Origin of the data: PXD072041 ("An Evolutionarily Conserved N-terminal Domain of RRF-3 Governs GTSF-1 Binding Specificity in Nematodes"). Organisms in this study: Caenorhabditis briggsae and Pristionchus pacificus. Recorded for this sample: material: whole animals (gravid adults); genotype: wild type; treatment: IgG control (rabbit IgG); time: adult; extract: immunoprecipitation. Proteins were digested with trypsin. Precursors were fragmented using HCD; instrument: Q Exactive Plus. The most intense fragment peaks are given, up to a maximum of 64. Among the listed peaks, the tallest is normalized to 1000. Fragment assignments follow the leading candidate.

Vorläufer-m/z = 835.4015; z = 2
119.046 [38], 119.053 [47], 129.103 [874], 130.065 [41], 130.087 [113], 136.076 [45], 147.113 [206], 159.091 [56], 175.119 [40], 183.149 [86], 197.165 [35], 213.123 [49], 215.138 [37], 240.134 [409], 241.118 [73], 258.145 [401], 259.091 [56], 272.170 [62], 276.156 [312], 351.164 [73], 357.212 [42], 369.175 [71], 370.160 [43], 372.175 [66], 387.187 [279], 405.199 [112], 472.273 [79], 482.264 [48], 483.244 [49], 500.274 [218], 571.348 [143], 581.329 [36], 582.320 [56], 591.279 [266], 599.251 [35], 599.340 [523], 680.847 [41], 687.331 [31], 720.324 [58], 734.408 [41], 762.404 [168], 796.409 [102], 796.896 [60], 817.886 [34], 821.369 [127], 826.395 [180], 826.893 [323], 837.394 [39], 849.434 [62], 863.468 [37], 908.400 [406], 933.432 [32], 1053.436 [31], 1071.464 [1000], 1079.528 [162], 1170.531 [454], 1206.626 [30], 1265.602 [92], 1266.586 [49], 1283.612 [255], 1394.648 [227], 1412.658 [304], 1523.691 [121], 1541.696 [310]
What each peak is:
m/z 147.11: y1
m/z 276.16: y2
m/z 405.20: y3
m/z 591.28: y4
m/z 720.32: y5
m/z 821.37: y6
m/z 908.40: y7
m/z 1071.46: y8
m/z 1170.53: y9
m/z 1283.61: y10
m/z 1412.66: y11
m/z 1541.70: y12
m/z 258.15: b2
m/z 387.19: b3
m/z 500.27: b4
m/z 599.34: b5
m/z 762.40: b6
m/z 849.43: b7
m/z 1079.53: b9
m/z 1265.60: b10
m/z 1394.65: b11
m/z 1523.69: b12
m/z 129.10: y1-18
m/z 130.09: y1-17
m/z 1266.59: y10-17
m/z 240.13: b2-18
m/z 241.12: b2-17
m/z 369.18: b3-18
m/z 370.16: b3-17
m/z 482.26: b4-18
m/z 483.24: b4-17
m/z 581.33: b5-18
m/z 472.27: a4
m/z 571.35: a5
m/z 734.41: a6
m/z 826.40: precursor-18^2+
m/z 826.89: precursor-17^2+
m/z 259.09: internal EE
m/z 372.18: internal EEL
m/z 136.08: imm Y
m/z 159.09: imm W
Best candidate: KEELVYSTEWEEK, confident, 99%
PTMs: none; Mass error: +0.1 ppm; Share of listed intensity explained: 89%; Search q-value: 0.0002; Neutral mass: 1668.788 Da; Order not shown by the fragments: none